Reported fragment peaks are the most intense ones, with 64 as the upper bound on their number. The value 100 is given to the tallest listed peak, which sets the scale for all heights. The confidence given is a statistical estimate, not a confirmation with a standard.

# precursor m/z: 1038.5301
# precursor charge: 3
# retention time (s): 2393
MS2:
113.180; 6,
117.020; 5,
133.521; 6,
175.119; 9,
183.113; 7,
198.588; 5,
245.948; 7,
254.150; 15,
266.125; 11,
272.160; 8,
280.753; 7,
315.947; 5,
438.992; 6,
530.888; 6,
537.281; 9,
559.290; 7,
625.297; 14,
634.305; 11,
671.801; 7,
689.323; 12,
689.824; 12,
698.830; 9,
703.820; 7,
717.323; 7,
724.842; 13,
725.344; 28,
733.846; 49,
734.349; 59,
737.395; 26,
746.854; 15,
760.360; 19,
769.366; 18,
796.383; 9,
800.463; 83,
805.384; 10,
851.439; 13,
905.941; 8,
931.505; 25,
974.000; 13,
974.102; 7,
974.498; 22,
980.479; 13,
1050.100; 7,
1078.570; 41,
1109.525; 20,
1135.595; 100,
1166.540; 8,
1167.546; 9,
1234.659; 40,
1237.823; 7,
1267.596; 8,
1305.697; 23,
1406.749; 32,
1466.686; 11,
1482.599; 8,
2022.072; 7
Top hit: HQGTITVNEEGTQAAAVTAVGFMPLSTQVR (0.99)
Modifications: none; Molecular formula: C133H217N39O45S; Theoretical neutral mass: 3112.5611 Da; Precursor mass error: +2.4 ppm; Neutral mass: 3112.568 Da
Interpreted peaks: 175.12: y1, 800.46: y7, 931.51: y8, 1078.57: y9, 1135.60: y10, 1234.66: y11, 1305.70: y12, 1406.75: y13, 266.13: b2, 537.28: b5, 737.40: b7, 851.44: b8, 980.48: b9, 1109.53: b10, 1166.54: b11, 1267.60: b12, 634.31: b12^2, 1466.69: b14, 733.85: b14^2, 769.37: b15^2, 559.29: y10-H2O^2, 625.30: b12-H2O^2, 689.32: b13-H2O^2, 724.84: b14-H2O^2, 760.36: b15-H2O^2, 254.15: internal GTI-H2O, 272.16: internal GTI, 689.82: b13-H2O^2 iso1, 734.35: b14^2 iso1, 1167.55: b11 iso1

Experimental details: Digest: trypsin. Recorded on Q Exactive.